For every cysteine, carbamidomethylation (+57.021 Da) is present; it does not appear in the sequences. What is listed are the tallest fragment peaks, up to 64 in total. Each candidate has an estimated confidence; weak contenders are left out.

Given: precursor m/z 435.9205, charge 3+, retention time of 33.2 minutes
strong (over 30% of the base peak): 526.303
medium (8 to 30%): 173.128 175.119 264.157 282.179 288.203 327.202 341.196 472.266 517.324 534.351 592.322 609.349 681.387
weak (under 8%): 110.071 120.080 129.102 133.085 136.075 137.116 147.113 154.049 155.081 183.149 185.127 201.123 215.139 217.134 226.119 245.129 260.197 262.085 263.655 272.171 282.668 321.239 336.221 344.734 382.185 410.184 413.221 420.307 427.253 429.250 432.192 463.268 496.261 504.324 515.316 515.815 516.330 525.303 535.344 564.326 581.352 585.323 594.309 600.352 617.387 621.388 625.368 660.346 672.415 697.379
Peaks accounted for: 185.13 y1 | 282.18 y2 | 429.25 y3 | 526.30 y4 | 263.66 y4²⁺ | 625.37 y5 | 585.32 y10²⁺ | 321.24 b3 | 420.31 b4 | 534.35 b5 | 681.39 b6 | 341.20 b6²⁺ | 517.32 b5-NH3 | 617.39 b6-CH4SO | 217.13 int PF-CO | 245.13 int PF | 262.09 int NM(ox) | 432.19 int AVNM(ox) | 120.08 immonium F
Call: K(+8)LAVNM(ox)VPFPR(+10), probability 99%
PTMs: a heavy SILAC label on K1, oxidation on M6 and a heavy SILAC label on R11
Calculated mass: 1304.7394 Da
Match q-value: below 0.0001
Order not shown by the fragments: L2-A3

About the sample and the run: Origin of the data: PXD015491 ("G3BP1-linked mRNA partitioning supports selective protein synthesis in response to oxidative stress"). The sample is from Homo sapiens. The sample: strain: PC-3; material: cells; extract: streptavidin pull-down of APEX-biotinylated proteins; silac mix: light empty-vector APEX control and heavy APEX-G3BP1. Digestion protease: trypsin. Fragmentation: HCD; instrument: Orbitrap Fusion Lumos.